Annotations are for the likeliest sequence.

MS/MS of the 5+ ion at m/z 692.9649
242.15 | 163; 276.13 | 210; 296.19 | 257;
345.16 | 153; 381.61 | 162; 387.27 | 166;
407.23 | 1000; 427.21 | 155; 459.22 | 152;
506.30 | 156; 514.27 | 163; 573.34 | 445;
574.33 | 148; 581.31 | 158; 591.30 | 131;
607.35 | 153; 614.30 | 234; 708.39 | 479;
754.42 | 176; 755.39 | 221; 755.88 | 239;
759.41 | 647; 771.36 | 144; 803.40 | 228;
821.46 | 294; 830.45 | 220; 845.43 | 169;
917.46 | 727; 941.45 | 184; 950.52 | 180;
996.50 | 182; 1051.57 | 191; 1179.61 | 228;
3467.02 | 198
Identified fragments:
m/z 407.23: y3
m/z 506.30: y4
m/z 607.35: y5
m/z 708.39: y6
m/z 950.52: y8
m/z 1051.57: y9
m/z 1179.61: b13
m/z 755.39: b16^2
m/z 296.19: b3-H2O
m/z 581.31: b13-H2O^2
m/z 803.40: b17-NH3^2
m/z 242.15: internal AGI
Candidates: {"LSLANAGIGSASHLC(cam)GLLFQSAIQTELTTVPYK": "90%"}
Monoisotopic mass: 3459.8072 Da | Share of listed intensity explained: 39% | Protein match: Extra-cytoplasmic Solute Receptor (bug, Q1LS60) | Neutral mass: 3459.788 Da | Order not fixed by the main ion series: L1-H13, L14-G16, L17-Q24, E26-L27, P31-K33

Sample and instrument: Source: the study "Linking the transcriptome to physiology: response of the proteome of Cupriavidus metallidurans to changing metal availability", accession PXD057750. Material from Cupriavidus metallidurans CH34 was analysed. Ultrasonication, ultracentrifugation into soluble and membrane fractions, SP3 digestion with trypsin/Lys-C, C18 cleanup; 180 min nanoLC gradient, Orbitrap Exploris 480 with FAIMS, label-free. Experimental condition: medium: Tris-buffered mineral salt medium with sodium gluconate. Enzymatic digestion was performed using trypsin. The instrument was Orbitrap Exploris 480, and the fragmentation method was HCD.